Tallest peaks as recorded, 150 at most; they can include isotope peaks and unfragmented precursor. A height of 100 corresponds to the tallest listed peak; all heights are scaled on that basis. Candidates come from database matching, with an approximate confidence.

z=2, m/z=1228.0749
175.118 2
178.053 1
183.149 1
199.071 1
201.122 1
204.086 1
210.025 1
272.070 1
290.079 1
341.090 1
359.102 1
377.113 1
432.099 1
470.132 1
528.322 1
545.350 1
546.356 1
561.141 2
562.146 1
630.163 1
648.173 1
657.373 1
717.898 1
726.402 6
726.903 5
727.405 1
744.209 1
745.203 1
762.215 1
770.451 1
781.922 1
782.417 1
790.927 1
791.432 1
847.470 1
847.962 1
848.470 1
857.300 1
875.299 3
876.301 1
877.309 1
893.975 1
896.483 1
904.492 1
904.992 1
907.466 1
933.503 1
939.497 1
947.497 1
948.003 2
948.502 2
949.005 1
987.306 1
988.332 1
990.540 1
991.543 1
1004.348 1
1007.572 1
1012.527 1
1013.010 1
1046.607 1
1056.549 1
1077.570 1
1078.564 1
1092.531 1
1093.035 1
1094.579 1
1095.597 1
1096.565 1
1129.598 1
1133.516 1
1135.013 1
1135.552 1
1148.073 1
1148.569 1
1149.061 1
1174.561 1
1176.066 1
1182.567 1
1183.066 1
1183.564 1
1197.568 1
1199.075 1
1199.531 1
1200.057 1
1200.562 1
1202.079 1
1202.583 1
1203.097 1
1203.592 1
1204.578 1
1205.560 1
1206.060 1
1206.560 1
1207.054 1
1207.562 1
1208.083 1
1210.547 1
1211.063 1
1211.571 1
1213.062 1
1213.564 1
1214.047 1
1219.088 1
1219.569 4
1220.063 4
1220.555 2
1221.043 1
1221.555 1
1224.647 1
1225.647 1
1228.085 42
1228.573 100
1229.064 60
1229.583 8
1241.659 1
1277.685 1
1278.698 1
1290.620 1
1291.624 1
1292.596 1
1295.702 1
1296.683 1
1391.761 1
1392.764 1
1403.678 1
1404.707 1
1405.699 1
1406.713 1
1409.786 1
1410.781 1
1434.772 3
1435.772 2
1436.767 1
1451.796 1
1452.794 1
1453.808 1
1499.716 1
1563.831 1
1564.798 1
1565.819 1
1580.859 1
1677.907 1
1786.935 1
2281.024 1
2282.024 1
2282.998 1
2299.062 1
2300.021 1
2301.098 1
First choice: (-17.03)-QC(+57.02)C(+57.02)ESNLEPLFSGYIETLRR [0.99]
Elemental formula: C105H163N29O35S2; Theoretical neutral mass: 2454.1308 Da; Precursor error: +1.8 ppm; Backbone bonds with an ion: 11 of 19; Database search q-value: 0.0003; Precursor neutral mass: 2454.135 Da; Order not shown by the fragments: Q1-C2, P9-L10, F11-S12, G13-E16, T17-R19
Identified fragments: 175.118 y1, 272.070 b2, 290.079 internal-C(+57.02)E, 359.102 internal-C(+57.02)ES-H2O, 377.113 internal-C(+57.02)ES, 432.099 b3, 528.322 y4-NH3, 545.350 y4, 546.356 y4 iso1, 561.141 b4, 562.146 b4 iso1, 630.163 b5-H2O, 648.173 b5, 657.373 y5-NH3, 726.402 y12²⁺, 726.903 y12²⁺ iso1, 727.405 y12²⁺ iso2, 744.209 b6-H2O, 762.215 b6, 770.451 y6-NH3, 781.922 y13-H2O²⁺, 782.417 y13-H2O²⁺ iso1, 790.927 y13²⁺, 791.432 y13²⁺ iso1, 847.470 y14²⁺, 875.299 b7, 876.301 b7 iso1, 877.309 b7 iso2, 904.492 y15²⁺, 904.992 y15²⁺ iso1, 933.503 y7-NH3, 939.497 y16-NH3²⁺, 948.003 y16²⁺, 948.502 y16²⁺ iso1, 949.005 y16²⁺ iso2, 987.306 b8-NH3, 990.540 y8-NH3, 991.543 y8-NH3 iso1, 1004.348 b8, 1007.572 y8, 1012.527 y17²⁺, 1077.570 y9-NH3, 1078.564 y9-NH3 iso1, 1092.531 y18²⁺, 1093.035 y18²⁺ iso1, 1219.569 parent-NH3²⁺, 1220.063 parent-NH3²⁺ iso1, 1220.555 parent-NH3²⁺ iso2, 1224.647 y10-NH3, 1225.647 y10-NH3 iso1, 1241.659 y10, 1434.772 y12-NH3, 1435.772 y12-NH3 iso1, 1436.767 y12-NH3 iso2, 1451.796 y12, 1452.794 y12 iso1, 1453.808 y12 iso2, 2281.024 b19, 2282.024 b19 iso1

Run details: The study covers Homo sapiens and Mus musculus. Proteins were digested with trypsin. The measurements were made on Q Exactive.